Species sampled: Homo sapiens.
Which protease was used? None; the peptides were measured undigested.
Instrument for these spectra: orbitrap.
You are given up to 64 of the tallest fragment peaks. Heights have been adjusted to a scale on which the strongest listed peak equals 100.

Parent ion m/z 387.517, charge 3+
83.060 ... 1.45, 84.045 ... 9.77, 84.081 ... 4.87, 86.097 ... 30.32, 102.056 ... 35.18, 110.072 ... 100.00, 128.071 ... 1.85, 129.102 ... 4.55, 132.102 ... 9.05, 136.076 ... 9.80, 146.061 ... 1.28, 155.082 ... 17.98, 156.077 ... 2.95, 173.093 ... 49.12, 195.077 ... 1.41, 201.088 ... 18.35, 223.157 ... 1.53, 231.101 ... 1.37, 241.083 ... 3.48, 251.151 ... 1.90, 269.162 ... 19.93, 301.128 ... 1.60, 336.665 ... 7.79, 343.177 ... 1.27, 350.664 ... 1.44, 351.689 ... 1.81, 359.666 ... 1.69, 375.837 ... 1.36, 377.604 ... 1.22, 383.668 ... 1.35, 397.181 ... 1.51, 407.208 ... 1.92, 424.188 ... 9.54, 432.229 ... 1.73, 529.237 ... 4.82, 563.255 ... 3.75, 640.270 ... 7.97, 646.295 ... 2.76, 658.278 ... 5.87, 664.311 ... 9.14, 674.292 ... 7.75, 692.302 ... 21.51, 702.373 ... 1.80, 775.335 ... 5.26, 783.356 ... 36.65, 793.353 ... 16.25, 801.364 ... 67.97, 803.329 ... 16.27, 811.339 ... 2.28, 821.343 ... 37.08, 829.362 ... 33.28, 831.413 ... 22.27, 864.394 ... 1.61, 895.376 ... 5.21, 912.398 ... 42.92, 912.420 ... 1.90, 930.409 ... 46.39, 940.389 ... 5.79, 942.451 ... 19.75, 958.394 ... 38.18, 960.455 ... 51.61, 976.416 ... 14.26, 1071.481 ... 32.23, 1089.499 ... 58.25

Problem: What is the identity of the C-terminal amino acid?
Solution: Leucine or isoleucine, L/I.

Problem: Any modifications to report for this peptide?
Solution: No.

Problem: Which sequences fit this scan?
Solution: AEEERNYHI (firm)

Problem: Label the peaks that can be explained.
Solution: 84.045 -> imm(E-H2O); 86.097 -> imm(L/I); 102.056 -> imm(E); 110.072 -> imm(H); 132.102 -> y1; 136.076 -> imm(Y); 173.093 -> a2; 201.088 -> b2; 251.151 -> y2-H2O; 269.162 -> y2; 301.128 -> int. YH; 343.177 -> y5-NH3^2+; 351.689 -> y5^2+; 407.208 -> y6-H2O^2+; 432.229 -> y3; 529.237 -> y4-NH3; 563.255 -> int. ERNY; 702.373 -> y5; 831.413 -> y6; 942.451 -> y7-H2O; 960.455 -> y7; 1071.481 -> y8-H2O; 1089.499 -> y8

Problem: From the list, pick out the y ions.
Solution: y1, y2, y3, y5, y6, y7 and y8.